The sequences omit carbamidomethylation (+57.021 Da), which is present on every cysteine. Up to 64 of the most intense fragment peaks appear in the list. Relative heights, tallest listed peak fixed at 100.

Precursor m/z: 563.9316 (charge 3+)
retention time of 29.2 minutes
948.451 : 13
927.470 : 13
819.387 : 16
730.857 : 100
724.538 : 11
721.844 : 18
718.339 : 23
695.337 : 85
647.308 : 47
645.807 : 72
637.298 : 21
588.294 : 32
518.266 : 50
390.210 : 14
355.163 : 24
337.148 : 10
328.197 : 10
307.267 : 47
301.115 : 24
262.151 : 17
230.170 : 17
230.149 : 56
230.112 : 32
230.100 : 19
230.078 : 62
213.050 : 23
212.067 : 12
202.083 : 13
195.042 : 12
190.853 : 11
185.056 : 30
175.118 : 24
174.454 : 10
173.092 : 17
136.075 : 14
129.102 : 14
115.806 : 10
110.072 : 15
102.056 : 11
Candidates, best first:
* DNAVDRAETAEQQSR: confident
Precursor error: +0.9 ppm | Share of listed intensity explained: 66% | Backbone bonds with an ion: 12 of 14 | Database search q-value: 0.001 | Measured neutral mass: 1688.773 Da | Residues the ladder does not order: D1-N2, R6-A7
Identified fragments:
E immonium	102.056
internal-TA	173.092
y1	175.118
a2	202.083
b2-H2O	212.067
b2-NH3	213.050
b2	230.078
y2	262.151
b3	301.115
y3	390.210
y4	518.266
y10^2	588.294
y11-NH3^2	637.298
y11^2	645.807
y5	647.308
y12^2	695.337
y6	718.339
y13-H2O^2	721.844
y13^2	730.857
y7	819.387
y8	948.451

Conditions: Sample from Ixodes ricinus. Pooled ticks were crushed in PBS with protease inhibitor, then reduced, alkylated and cleaned by SP3. Trypsin/Lys-C digest; nano C18 LC with a 66 min gradient; Q Exactive data-dependent acquisition, top 12. Sample details: material: whole tick protein extract (pooled ticks). Proteolysis was carried out with trypsin. The measurements used Q Exactive HF as the mass spectrometer and HCD for fragmentation.